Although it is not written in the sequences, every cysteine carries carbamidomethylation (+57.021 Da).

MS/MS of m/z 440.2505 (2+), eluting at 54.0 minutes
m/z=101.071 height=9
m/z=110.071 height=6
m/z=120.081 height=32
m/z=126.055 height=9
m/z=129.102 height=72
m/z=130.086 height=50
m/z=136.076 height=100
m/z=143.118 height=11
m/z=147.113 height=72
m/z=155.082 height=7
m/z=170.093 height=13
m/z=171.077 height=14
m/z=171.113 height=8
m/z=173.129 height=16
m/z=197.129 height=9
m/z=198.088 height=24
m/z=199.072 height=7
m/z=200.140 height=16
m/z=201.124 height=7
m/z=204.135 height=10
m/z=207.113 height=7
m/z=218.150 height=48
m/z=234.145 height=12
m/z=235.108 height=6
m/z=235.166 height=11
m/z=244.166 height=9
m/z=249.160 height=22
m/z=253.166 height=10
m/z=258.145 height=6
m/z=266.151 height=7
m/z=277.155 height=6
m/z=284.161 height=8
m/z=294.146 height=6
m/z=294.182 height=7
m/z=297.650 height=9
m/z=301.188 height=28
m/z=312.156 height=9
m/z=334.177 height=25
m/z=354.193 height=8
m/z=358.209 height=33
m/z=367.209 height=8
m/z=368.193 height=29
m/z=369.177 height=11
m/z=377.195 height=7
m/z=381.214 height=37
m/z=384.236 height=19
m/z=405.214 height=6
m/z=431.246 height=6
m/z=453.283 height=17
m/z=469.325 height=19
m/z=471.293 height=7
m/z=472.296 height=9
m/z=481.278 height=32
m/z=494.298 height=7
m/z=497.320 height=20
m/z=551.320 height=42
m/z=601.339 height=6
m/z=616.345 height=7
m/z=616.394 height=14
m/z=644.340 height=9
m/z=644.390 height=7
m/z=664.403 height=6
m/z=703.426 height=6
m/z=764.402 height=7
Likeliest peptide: QSIGLYAK, 99%
Formula: C40H66N10O12
Precursor error: +0.3 ppm
Explained intensity: 65%
Taxon: Fusobacterium nucleatum
Observed mass: 878.486 Da
Residues the ladder does not order: Q1-S2
Matched peaks:
m/z 147.11: y1
m/z 218.15: y2
m/z 381.21: y3
m/z 494.30: y4
m/z 551.32: y5
m/z 664.40: y6
m/z 129.10: y1-H2O
m/z 130.09: y1-NH3
m/z 200.14: y2-H2O
m/z 201.12: y2-NH3
m/z 198.09: b2-H2O
m/z 199.07: b2-NH3
m/z 312.16: b3-NH3
m/z 368.19: b4-H2O
m/z 369.18: b4-NH3
m/z 481.28: b5-H2O
m/z 644.34: b6-H2O
m/z 101.07: a1
m/z 301.19: a3
m/z 431.25: prec-H2O++
m/z 143.12: IG-CO internal
m/z 171.11: IG internal
m/z 207.11: YA-CO internal
m/z 235.11: YA internal
m/z 249.16: LY-CO internal
m/z 258.15: SIG internal
m/z 277.16: LY internal
m/z 334.18: GLY internal
m/z 405.21: GLYA internal
m/z 136.08: immonium Y

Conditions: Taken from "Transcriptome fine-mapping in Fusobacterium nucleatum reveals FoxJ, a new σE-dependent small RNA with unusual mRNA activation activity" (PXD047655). The biological source of the sample is Fusobacterium nucleatum subsp. nucleatum ATCC 23726. The sample: strain: ATCC 23726; material: cells; genome: NZ_CP028109.1. The proteins had been digested by trypsin. The mass spectrometer used was Orbitrap Fusion, with HCD as the fragmentation method.